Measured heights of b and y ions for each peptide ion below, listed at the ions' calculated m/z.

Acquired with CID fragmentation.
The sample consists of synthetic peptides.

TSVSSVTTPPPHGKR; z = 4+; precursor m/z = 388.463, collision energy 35
152.111	1	y2(2+)
166.436	1	y4(3+)
175.119	10	y1
189.087	18	b2
231.138	3	y6(3+)
249.151	3	y4(2+)
263.489	17	y7(3+)
288.155	5	b3
297.172	34	y8(3+)
297.677	34	y5(2+)
303.214	3	y2
330.854	80	y9(3+)
346.204	14	y6(2+)
360.235	10	y3
363.877	12	y10(3+)
375.187	93	b4
392.888	1	y11(3+)
394.730	100	y7(2+)
421.898	5	y12(3+)
445.254	92	y8(2+)
454.921	18	y13(3+)
459.577	4	b14(3+)
462.219	8	b5
495.778	70	y9(2+)
545.312	3	y10(2+)
561.288	18	b6
594.347	4	y5
596.304	1	b12(2+)
632.344	1	y12(2+)
662.336	4	b7
725.394	1	y14(2+)
763.383	1	b8
788.453	1	y7
860.436	1	b9
889.500	1	y8

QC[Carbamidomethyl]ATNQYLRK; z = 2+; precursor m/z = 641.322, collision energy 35
289.096	16	b2
303.214	31	y2
354.214	1	y5(2+)
360.134	13	b3
411.235	7	y6(2+)
416.298	29	y3
461.759	20	y7(2+)
568.269	100	b9(2+)
575.224	9	b5
579.361	49	y4
703.283	3	b6
707.420	29	y5
821.463	39	y6
866.346	5	b7
922.510	41	y7
979.430	5	b8
993.548	71	y8
1135.531	11	b9
1153.578	9	y9

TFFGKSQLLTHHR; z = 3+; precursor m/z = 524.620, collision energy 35
175.119	3	y1
225.122	2	y3(2+)
249.123	10	b2
275.646	2	y4(2+)
291.158	1	b5(2+)
312.178	3	y2
332.188	2	y5(2+)
334.674	1	b6(2+)
396.192	2	b3
449.237	5	y3
453.213	3	b4
455.245	1	b8(2+)
496.275	13	y8(2+)
550.284	10	y4
560.323	3	y9(2+)
562.311	1	b10(2+)
581.308	1	b5
588.833	20	y10(2+)
662.368	100	y11(2+)
663.369	16	y5
668.340	1	b6
699.370	5	b12(2+)
735.902	2	y12(2+)
776.453	2	y6
796.399	1	b7
904.511	1	y7
909.483	3	b8
991.543	1	y8
1022.567	1	b9
1119.638	1	y9
1123.615	1	b10
1260.674	1	b11

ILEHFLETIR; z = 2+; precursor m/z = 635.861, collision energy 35
227.175	17	b2
288.203	10	y2
316.192	2	y5(2+)
320.676	3	b5(2+)
356.218	4	b3
377.218	3	b6(2+)
389.251	34	y3
458.256	100	y7(2+)
492.263	12	b8(2+)
493.277	27	b4
518.293	49	y4
522.777	55	y8(2+)
579.319	58	y9(2+)
631.377	31	y5
640.345	4	b5
753.429	13	b6
778.446	91	y6
882.472	14	b7
915.505	42	y7
983.520	5	b8
1044.547	41	y8
1096.604	5	b9
1157.631	4	y9

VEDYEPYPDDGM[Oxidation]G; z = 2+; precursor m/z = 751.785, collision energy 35
223.075	1	y2
229.118	1	b2
280.096	1	y3
344.145	3	b3
395.123	1	y4
507.209	6	b4
510.150	2	y5
607.203	100	y6
636.251	49	b5
733.304	7	b6
770.266	4	y7
867.319	77	y8
896.367	84	b7
993.420	2	b8
996.362	8	y9
1108.447	2	b9
1159.425	1	y10
1223.474	2	b10
1274.452	1	y11
1280.495	1	b11
1403.494	1	y12
1427.531	1	b12